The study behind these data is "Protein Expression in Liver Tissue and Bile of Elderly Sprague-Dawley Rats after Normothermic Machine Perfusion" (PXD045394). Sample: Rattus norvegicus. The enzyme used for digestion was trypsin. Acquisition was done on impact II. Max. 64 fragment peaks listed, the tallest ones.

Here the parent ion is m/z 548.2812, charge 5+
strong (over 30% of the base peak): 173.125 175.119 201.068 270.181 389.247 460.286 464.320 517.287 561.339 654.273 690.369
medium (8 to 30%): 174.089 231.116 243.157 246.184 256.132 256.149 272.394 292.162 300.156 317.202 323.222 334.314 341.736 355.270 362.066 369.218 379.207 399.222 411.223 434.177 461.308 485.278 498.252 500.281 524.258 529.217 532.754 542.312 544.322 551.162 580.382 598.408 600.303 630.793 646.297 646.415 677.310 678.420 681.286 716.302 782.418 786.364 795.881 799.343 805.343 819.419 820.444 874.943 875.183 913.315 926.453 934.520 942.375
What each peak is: {"y1": 175.119, "int AVV": 270.181, "y3": 389.247, "int DLAV": 399.222, "y4": 460.286, "y5": 561.339, "y6": 690.369, "b6": 716.302, "b14-18^2+": 786.364, "y7-18": 819.419}
Peptide matches:
  VKEDEDDKTVMDLAVVLFETATLR (90%)
Formula: C119H197N29O42S | Theoretical neutral mass: 2736.3892 Da | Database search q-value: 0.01 | Source protein: Endoplasmin (Hsp90b1, Q66HD0) | Position in protein: 701-724 | Neutral mass: 2736.370 Da | Stretches of unproven order: V1-D6, D7-F18, T22-L23